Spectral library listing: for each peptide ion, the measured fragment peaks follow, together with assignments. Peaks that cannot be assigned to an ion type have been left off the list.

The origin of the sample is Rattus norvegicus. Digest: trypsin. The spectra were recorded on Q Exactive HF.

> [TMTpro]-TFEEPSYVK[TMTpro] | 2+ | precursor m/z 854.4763
136.076 2 Imm-Y
305.214 9 tag ion
348.155 2 PSY internal
378.267 3 a1+
406.262 14 b1+
451.320 29 y1+
525.335 2 a2+
550.388 13 y2+
553.330 6 b2+
654.378 5 a3+
682.373 23 b3+
713.452 9 y3+
783.420 11 a4+
793.403 2 b4-H2O+
800.484 4 y4+
811.415 48 b4+
879.525 2 y5-H2O+
897.536 59 y5+
908.468 3 b5+
967.504 2 a6+
977.489 3 b6-H2O+
995.500 9 b6+
1008.568 5 y6-H2O+
1026.579 9 y6+
1130.568 7 a7+
1137.611 2 y7-H2O+
1140.551 6 b7-H2O+
1155.621 5 y7+
1158.563 13 b7+
1229.637 2 a8+
1257.632 15 b8+
1302.691 8 y8+
1707.943 100 precursor+
Match confidence: 99%

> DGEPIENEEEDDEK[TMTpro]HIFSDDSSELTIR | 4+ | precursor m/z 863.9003
110.071 26 Imm-H
145.061 11 a2+
173.056 19 b2+
175.119 12 y1+
183.149 63 PI-CO internal
211.144 19 PI internal
227.103 8 EP internal
302.099 12 b3+
305.215 7 tag ion
340.187 14 EPI internal
502.335 11 y4+
718.409 7 y6+
805.442 30 y7+
920.468 23 y8+
1035.495 18 y9+
1122.527 44 y10+
1269.597 100 y11+
1382.685 23 y12+
1519.740 21 y13+
1952.040 11 y14+
2081.086 17 y15+
2196.113 39 y16+
2311.141 46 y17+
2422.185 9 y18-H2O+
2440.191 11 y18+
2551.211 8 y19-H2O+
2569.222 24 y19+
2680.255 13 y20-H2O+
2698.265 20 y20+
2795.291 12 y21-NH3+
2812.308 50 y21+
2923.338 56 y22-H2O+
2941.351 80 y22+
3036.419 6 y23-H2O+
3054.436 32 y23+
3133.469 21 y24-H2O+
3151.489 67 y24+
Match confidence: 99%

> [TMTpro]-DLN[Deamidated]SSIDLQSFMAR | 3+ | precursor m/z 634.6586
120.081 37 Imm-F
158.092 6 y1-NH3+
173.128 12 SI-CO internal
175.119 31 y1+
201.123 24 SI internal
229.118 15 LN[Deamidated] internal
229.129 6 y2-NH3+
235.108 5 SF internal
246.156 11 y2+
305.214 7 tag ion
316.150 7 LN[Deamidated]S internal
360.170 6 y3-NH3+
377.196 11 y3+
420.241 32 b1+
524.265 22 y4+
533.325 36 b2+
611.297 75 y5+
648.352 67 b3+
707.389 6 a4+
717.373 31 b4-H2O+
721.344 15 y6-H2O+
722.329 19 y6-NH3+
735.384 33 b4+
739.355 67 y6+
794.425 12 a5+
804.405 79 b5-H2O+
822.416 59 b5+
852.439 49 y7+
935.500 6 b6+
949.456 7 y8-H2O+
950.440 10 y8-NH3+
967.466 100 y8+
1050.527 50 b7+
1080.550 12 y9+
1167.580 5 y10+
Match confidence: 99%

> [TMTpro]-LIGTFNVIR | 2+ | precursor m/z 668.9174
120.081 8 Imm-F
158.092 2 y1-NH3+
175.119 17 y1+
271.176 3 y2-NH3+
288.203 2 y2+
305.214 4 tag ion
387.271 1 y3+
390.303 5 a1+
418.298 12 b1+
484.288 3 y4-NH3+
501.315 1 y4+
531.382 6 b2+
588.404 3 b3+
648.383 2 y5+
671.441 3 b4-H2O+
689.452 9 b4+
749.429 1 y6+
806.452 10 y7+
836.520 6 b5+
919.536 15 y8+
922.567 1 a6+
950.564 14 b6+
1021.638 1 a7+
1031.617 4 b7-H2O+
1049.631 6 b7+
1336.827 100 precursor+
Match confidence: 99%